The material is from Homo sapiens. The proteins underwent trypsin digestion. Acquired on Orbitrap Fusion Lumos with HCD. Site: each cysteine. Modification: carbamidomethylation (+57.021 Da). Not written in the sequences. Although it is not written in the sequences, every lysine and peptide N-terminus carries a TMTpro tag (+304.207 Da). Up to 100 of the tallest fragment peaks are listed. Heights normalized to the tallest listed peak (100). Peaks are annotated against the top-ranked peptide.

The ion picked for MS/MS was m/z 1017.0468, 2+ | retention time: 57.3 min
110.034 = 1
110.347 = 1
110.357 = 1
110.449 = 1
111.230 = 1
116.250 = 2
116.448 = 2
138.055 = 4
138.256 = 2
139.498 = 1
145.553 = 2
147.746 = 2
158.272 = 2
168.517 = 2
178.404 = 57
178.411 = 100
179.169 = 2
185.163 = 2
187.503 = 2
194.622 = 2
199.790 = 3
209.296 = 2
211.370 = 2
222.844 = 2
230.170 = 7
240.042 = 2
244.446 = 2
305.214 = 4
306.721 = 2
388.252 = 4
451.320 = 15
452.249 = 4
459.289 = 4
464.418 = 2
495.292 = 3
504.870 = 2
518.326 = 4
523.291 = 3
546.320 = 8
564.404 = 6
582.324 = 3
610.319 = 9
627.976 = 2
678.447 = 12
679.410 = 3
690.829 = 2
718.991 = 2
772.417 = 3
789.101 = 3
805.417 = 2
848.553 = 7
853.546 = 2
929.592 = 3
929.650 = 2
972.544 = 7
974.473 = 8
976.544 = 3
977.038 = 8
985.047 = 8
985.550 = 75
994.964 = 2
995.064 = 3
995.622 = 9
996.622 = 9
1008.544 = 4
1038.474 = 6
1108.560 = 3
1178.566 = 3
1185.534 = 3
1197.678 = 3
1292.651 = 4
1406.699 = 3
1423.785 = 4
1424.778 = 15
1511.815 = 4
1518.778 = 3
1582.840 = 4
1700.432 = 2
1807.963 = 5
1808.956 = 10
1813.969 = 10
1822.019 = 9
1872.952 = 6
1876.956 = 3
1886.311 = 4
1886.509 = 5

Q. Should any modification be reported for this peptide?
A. Yes. The peptide carries the following: oxidation on M1.

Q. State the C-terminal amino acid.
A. Lysine (K)

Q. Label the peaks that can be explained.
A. 451.320 y1; 678.447 y3; 610.319 b3; 996.622 y6 M+1; 995.622 y6; 974.473 b7-64; 546.320 b3-64; 985.047 precursor-64(2+); 848.553 y5; 564.404 y2; 1038.474 b7; 459.289 b2-64; 305.214 whole tag; 452.249 b1; 1008.544 precursor-17(2+); 1423.785 y10; 1197.678 y8; 1185.534 b8; 1178.566 b9-64; 582.324 a3; 1518.778 b12-64; 495.292 a2; 523.291 b2; 772.417 b5-64

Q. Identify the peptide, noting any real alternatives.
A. M(+15.99)ASPESDFGINLK, 0.99

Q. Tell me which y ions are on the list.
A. y1, y2, y3, y5, y6, y8 and y10.

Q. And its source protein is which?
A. Neuroblast differentiation-associated protein AHNAK (AHNAK, Q09666), residues 5550 to 5562.

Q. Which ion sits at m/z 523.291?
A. m/z 523.291 = b2; the first 2 residues (MA), charge 1+.